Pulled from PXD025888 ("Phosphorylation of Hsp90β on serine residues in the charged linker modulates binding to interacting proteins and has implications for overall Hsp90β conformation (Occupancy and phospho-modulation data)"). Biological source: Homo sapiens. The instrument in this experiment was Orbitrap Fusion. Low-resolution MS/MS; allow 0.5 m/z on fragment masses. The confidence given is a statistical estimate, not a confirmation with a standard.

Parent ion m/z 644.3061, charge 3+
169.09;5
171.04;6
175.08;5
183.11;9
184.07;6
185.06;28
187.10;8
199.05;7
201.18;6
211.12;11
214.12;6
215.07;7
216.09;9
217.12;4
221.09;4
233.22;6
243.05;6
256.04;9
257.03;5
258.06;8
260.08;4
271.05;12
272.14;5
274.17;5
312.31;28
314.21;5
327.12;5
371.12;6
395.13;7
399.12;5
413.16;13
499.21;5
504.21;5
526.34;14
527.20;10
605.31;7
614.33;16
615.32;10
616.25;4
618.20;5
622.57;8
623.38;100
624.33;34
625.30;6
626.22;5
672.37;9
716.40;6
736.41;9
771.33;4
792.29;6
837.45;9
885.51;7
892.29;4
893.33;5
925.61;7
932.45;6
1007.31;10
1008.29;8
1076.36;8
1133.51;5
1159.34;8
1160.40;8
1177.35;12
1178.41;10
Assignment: SQSSHSYDDSTLPLIDR(+10)
Match confidence: high, 99%
Formula: C74[13C]6H125N19[15N]4O32 | Theoretical neutral mass: 1929.8944 Da | Error: +1.1 ppm | Share of listed intensity explained: 56% | Protein: Catenin delta-1 (CTNND1, O60716) | Protein positions: 859-875 | Taxon: Homo sapiens | Observed mass: 1929.896 Da | Residues the ladder does not order: S1-Q2, H5-S6, Y7-D8, I15-D16
Fragment matches: y(5) at 623.38, y(5)+i at 624.33, y(5)^2 at 312.31, y(1) at 185.06, b(6) at 614.33, y(4) at 526.34, y(3) at 413.16, b(11)-H2O at 1177.35, b(9) at 1007.31, b(11)-H2O+i at 1178.41, b(2) at 216.09, y(7) at 837.45, y(6) at 736.41, b(10)-H2O at 1076.36, b(9)+i at 1008.29, y(3)-H2O at 395.13, b(2)-NH3 at 199.05, y(5)-H2O at 605.31, b(9)^2 at 504.21, a(5) at 499.21, y(13)^2 at 771.33, b(8) at 892.29